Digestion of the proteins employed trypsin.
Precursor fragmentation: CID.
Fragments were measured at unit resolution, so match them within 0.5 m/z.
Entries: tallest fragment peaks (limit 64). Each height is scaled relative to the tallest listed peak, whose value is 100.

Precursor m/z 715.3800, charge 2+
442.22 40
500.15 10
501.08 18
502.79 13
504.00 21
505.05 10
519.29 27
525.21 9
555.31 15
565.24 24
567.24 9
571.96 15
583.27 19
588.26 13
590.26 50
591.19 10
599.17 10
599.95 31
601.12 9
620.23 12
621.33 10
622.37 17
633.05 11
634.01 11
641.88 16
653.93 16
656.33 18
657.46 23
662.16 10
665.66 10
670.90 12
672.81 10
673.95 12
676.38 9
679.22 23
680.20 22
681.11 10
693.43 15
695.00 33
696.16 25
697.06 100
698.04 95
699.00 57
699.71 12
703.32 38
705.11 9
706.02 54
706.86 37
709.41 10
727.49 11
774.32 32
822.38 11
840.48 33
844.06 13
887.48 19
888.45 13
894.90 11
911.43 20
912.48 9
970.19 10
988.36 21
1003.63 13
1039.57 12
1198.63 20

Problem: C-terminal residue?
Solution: Lysine (K).

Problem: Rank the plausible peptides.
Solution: {"TAAEGLLAIAQDEK": "99%"}

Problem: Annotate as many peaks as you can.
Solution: y4 519.29 | y5 590.26 | y6 703.32 | y7 774.32 | y8 887.48 | b7 656.33 | b8 727.49 | b9 840.48 | b10 911.43 | b11 1039.57 | b6-H2O 525.21 | b8-H2O 709.41 | b9-H2O 822.38 | precursor-H2O^2 706.02 | y5 M+1 591.19 | y8 M+1 888.45 | b10 M+1 912.48

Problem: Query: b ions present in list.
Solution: b7, b8, b9, b10 and b11.